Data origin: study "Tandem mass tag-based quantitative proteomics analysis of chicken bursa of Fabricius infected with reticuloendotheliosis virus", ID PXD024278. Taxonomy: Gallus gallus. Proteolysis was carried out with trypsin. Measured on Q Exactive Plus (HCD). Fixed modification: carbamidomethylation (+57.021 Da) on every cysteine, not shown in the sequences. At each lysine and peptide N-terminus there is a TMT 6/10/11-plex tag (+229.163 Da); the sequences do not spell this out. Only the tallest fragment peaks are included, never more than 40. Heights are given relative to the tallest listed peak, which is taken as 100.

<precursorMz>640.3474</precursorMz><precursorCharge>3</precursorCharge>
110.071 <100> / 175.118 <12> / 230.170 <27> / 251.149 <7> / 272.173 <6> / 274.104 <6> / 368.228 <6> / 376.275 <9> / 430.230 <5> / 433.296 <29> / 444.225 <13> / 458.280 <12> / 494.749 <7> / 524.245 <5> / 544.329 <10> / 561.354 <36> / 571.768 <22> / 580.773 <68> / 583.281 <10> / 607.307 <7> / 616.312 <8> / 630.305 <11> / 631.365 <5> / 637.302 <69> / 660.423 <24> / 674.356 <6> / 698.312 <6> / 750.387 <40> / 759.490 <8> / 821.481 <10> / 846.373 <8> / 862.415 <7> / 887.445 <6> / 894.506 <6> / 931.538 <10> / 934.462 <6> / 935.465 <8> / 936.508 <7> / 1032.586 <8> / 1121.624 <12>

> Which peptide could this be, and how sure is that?
YEDIHTGDVVQGK
Certainty: 0.99

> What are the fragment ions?
Imm-H	110.071
tag ion	230.170
int(IH)	251.149
int(TGD)	274.104
y1	376.275
y2	433.296
b5++	444.225
b6++	494.749
y3-NH3	544.329
y3	561.354
b8-H2O++	571.768
b8++	580.773
b9++	630.305
b3	637.302
y4	660.423
b4	750.387
y5	759.490
b5	887.445
y7	931.538
y8	1032.586

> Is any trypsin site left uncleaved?
No.